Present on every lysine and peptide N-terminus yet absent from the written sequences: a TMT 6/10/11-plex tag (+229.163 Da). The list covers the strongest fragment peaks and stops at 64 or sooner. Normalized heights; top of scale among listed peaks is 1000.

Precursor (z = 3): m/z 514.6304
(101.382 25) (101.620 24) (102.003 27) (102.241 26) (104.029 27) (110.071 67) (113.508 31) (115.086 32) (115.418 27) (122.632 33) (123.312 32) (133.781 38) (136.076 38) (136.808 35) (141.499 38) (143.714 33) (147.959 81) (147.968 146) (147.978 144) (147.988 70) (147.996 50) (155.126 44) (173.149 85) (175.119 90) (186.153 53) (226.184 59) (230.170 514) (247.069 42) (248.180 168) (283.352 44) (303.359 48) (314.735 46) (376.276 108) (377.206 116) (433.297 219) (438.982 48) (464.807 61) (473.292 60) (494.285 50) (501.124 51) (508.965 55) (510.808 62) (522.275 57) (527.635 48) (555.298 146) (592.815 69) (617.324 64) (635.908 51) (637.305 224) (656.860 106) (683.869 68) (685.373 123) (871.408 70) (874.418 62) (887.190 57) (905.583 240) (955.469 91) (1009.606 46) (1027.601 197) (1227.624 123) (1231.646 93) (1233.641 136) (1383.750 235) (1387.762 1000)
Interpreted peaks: 136.076: imm Y, 230.170: whole tag, 376.276: y1, 433.297: y2, 494.285: a2, 510.808: y5++, 522.275: b2, 555.298: b5++, 637.305: b3, 905.583: y4
Best match: YEDKDGK, probability 85%; alternatively another sequence or form, probability 15%
Formula: C60[13C]12H115N12[15N]3O21 | Calculated mass: 1540.8706 Da | Intensity explained: 26% | Bonds covered: 4 of 6 | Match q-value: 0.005

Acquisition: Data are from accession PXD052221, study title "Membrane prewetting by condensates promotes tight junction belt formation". The origin of the sample is Canis lupus familiaris. Recorded for this sample: strain: MDCK-II. The proteins had been digested by trypsin. Tandem mass spectra were obtained on Orbitrap Fusion Lumos.